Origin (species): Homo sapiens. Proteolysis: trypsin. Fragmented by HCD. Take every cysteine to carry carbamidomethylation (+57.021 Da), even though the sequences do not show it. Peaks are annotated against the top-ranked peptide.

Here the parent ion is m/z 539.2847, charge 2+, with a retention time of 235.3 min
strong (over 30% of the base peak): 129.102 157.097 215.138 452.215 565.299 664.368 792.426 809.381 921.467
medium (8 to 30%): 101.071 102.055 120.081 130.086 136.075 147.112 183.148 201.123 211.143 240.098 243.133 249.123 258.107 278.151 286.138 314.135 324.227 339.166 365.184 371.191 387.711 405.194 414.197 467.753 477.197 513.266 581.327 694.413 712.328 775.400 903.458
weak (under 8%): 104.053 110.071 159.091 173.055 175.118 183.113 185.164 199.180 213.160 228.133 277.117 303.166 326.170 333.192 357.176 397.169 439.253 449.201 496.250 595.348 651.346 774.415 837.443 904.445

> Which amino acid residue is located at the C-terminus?
Lysine (K).

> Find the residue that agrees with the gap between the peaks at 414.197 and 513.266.
The peaks are 99.069 apart, matching valine (V) with residue mass 99.068.

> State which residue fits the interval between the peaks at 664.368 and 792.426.
The peaks are 128.058 apart, matching glutamine (Q) with residue mass 128.059.

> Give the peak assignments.
y1+ = 147.112, y2+ = 278.151, y3+ = 365.184, y4+ = 452.215, y5+ = 565.299, y6+ = 664.368, y7+ = 792.426, y8+ = 921.467, b1+ = 157.097, b2+ = 286.138, b3+ = 414.197, b4+ = 513.266, y1-NH3+ = 130.086, y7-H2O+ = 774.415, y7-NH3+ = 775.400, y7-H2O++ = 387.711, y8-H2O+ = 903.458, y8-NH3+ = 904.445, b3-NH3+ = 397.169, a1+ = 129.102, int LS-H2O = 183.113, int VL-CO = 185.164, int LS = 201.123, int VL = 213.160, int QV = 228.133, int EQ-H2O = 240.098, int EQ = 258.107, int EQV-H2O = 339.166, int EQV = 357.176, Imm-Q = 101.071, Imm-E = 102.055, Imm-M = 104.053

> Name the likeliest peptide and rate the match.
[Carbamyl]-LEQVLSSMK
ID confidence: 0.99

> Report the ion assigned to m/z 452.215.
That's y4+ at m/z 452.215, in other words the last 4 residues (SSMK), charge 1+.

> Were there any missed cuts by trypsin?
None were missed.

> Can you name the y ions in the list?
y1, y2, y3, y4, y5, y6, y7 and y8.